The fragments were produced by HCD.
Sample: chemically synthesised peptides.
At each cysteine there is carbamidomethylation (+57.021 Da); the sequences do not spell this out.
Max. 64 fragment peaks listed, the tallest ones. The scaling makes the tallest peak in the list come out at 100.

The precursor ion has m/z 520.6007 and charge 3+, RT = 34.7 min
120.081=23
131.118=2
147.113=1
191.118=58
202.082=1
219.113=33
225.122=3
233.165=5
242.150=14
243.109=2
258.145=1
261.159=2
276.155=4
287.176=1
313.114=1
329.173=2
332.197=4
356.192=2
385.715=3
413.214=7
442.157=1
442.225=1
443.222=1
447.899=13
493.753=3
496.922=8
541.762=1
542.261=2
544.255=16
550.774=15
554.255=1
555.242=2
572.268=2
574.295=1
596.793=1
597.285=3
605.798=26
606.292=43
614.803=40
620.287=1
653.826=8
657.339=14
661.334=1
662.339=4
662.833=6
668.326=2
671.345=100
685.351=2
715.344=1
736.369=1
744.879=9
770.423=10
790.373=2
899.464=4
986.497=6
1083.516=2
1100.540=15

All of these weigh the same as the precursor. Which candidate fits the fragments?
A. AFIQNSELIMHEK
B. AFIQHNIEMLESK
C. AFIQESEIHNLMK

Choice A (AFIQNSELIMHEK).

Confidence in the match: very strong
Fragment assignments:
| m/z | ion |
|---|---|
| 147.113 | y1 |
| 276.155 | y2 |
| 413.214 | y3 |
| 544.255 | y4 |
| 657.339 | y5 |
| 329.173 | y5 2+ |
| 770.423 | y6 |
| 385.715 | y6 2+ |
| 899.464 | y7 |
| 986.497 | y8 |
| 493.753 | y8 2+ |
| 1100.540 | y9 |
| 550.774 | y9 2+ |
| 614.803 | y10 2+ |
| 671.345 | y11 2+ |
| 447.899 | y11 3+ |
| 744.879 | y12 2+ |
| 496.922 | y12 3+ |
| 219.113 | b2 |
| 332.197 | b3 |
| 574.295 | b5 |
| 661.334 | b6 |
| 790.373 | b7 |
| 258.145 | y2-H2O |
| 1083.516 | y9-NH3 |
| 542.261 | y9-NH3 2+ |
| 605.798 | y10-H2O 2+ |
| 606.292 | y10-NH3 2+ |
| 662.339 | y11-H2O 2+ |
| 662.833 | y11-NH3 2+ |
| 736.369 | y12-NH3 2+ |
| 191.118 | a2 |
| 202.082 | internal-NS |
| 233.165 | internal-FI-CO |
| 242.150 | internal-IQ |
| 243.109 | internal-QN |
| 261.159 | internal-FI |
| 356.192 | internal-IQN |
| 443.222 | internal-IQNS |
| 120.081 | imm(F) |